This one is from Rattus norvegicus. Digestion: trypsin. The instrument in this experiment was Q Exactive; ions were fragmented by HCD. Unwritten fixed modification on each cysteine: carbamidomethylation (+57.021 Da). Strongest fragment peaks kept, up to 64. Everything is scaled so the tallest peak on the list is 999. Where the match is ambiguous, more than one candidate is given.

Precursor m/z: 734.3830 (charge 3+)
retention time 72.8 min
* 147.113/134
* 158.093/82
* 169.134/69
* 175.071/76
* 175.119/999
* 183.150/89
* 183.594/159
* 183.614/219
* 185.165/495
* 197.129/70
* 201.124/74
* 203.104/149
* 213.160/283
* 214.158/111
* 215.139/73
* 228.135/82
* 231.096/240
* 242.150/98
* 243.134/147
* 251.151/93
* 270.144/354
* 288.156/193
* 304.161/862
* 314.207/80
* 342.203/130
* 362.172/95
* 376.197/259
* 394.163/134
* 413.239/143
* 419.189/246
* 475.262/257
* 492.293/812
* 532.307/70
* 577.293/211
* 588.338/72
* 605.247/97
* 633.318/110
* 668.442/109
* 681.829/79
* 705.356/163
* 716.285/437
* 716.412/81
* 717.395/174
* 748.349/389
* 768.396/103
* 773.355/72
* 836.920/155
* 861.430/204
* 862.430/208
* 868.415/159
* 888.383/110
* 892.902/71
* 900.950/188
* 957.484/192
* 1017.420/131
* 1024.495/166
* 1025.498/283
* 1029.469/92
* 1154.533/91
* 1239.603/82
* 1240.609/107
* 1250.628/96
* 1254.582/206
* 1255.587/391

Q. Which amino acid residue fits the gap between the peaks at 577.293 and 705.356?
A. Here the gap is 128.063, a match for glutamine (Q) with its residue mass of 128.059.

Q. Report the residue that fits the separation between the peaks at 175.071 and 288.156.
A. The spacing of 113.085 matches leucine or isoleucine (L/I), whose residue mass is 113.084.

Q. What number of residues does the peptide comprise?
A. The peptide has 19 residues.

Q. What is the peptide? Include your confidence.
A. SSILQHERPVSVYQSSIDR (confidence 0.99)

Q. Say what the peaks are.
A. y1-17 at 158.093 | b2 at 175.071 | y1 at 175.119 | b3-18 at 270.144 | b3 at 288.156 | internal SIL at 314.207 | internal ILQH at 492.293 | y5 at 577.293 | y6 at 705.356 | y13(2+) at 768.396 | y14(2+) at 836.920 | y7 at 868.415 | y15(2+) at 900.950 | y16(2+) at 957.484 | y11 at 1250.628

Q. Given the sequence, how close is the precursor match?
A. The m/z should be 734.3818 in theory, so the error is +1.6 ppm.

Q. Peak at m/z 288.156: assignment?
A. That peak, m/z 288.156, is b3: the first 3 residues (SSI), charge 1+.